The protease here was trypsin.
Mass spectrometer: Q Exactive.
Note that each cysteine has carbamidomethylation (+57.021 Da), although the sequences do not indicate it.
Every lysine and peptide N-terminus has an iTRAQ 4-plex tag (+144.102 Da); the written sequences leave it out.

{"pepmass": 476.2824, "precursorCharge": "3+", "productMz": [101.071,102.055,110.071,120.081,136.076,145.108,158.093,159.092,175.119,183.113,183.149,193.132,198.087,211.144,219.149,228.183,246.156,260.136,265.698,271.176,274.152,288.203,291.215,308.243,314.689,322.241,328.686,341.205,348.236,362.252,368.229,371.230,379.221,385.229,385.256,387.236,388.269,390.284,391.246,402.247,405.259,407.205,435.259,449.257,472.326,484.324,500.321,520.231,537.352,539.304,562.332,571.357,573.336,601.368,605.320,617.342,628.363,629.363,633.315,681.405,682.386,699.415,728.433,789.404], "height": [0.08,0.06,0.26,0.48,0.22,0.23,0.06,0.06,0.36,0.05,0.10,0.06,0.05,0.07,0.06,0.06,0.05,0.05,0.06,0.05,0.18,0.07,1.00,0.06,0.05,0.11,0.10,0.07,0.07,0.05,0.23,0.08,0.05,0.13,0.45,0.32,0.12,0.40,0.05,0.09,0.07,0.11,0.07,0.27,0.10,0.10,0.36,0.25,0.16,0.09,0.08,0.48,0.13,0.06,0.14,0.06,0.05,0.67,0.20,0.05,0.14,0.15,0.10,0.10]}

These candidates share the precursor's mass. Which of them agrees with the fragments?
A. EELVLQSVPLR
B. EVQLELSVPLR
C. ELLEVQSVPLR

C = ELLEVQSVPLR. Matched b and y ion counts: 9 for A, 7 for B and 12 for C.

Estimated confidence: 0.99
Fragment assignments:
  175.119 y1
  288.203 y2
  385.256 y3
  193.132 y3(2+)
  484.324 y4
  571.357 y5
  699.415 y6
  274.152 b1
  387.236 b2
  500.321 b3
  629.363 b4
  728.433 b5
  158.093 y1-17
  271.176 y2-17
  368.229 y3-17
  681.405 y6-18
  682.386 y6-17
  341.205 y6-18(2+)
  246.156 a1
  472.326 a3
  601.368 a4
  101.071 Q immonium
  102.055 E immonium
  145.108 intact tag